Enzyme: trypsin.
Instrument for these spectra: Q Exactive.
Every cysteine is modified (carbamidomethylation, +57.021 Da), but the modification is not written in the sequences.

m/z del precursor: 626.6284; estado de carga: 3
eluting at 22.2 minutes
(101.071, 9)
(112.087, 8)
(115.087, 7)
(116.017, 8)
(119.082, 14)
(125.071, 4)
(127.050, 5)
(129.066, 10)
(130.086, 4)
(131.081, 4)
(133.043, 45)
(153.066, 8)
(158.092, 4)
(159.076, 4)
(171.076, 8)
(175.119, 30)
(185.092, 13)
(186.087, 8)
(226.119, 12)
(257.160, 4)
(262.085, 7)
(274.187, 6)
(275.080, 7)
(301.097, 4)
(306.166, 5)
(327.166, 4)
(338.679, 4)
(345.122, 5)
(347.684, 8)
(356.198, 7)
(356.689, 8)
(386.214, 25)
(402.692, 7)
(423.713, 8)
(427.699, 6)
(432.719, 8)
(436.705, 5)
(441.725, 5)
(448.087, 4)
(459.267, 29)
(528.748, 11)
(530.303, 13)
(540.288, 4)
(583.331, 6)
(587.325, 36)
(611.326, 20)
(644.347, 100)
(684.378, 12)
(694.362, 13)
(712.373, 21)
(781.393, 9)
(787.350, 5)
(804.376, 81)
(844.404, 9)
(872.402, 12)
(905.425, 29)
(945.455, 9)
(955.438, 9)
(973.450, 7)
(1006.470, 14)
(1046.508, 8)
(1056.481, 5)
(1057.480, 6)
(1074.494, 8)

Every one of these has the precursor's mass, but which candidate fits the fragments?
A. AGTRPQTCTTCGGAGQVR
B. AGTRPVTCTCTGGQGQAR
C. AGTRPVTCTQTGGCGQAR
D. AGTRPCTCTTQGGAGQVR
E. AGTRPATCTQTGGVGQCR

A fits best. Matched b and y ions by option: 20 for A, 3 for B, 3 for C, 8 for D and 3 for E.

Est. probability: 0.99
Peak labels: a2 = 101.07; R-NH3 immonium = 112.09; b2 = 129.07; internal GT-CO = 131.08; C(cam) immonium = 133.04; y1-NH3 = 158.09; internal GT = 159.08; y1 = 175.12; internal GQ = 186.09; internal PQ = 226.12; y2-NH3 = 257.16; internal TC = 262.09; y2 = 274.19; internal CGG = 275.08; b6^2 = 306.17; internal PQT = 327.17; b7-H2O^2 = 347.68; b7^2 = 356.69; b4 = 386.21; y8^2 = 402.69; b8-H2O^2 = 427.70; b8^2 = 436.71; y4 = 459.27; b10-H2O^2 = 528.75; y5 = 530.30; a6 = 583.33; y6 = 587.33; b6 = 611.33; y7 = 644.35; a7 = 684.38; b7-H2O = 694.36; b7 = 712.37; y8-NH3 = 787.35; y8 = 804.38; a8 = 844.40; b8 = 872.40; y9 = 905.43; a9 = 945.46; b9-H2O = 955.44; b9 = 973.45; y10 = 1006.47; a10 = 1046.51; b10-H2O = 1056.48; b10-NH3 = 1057.48; b10 = 1074.49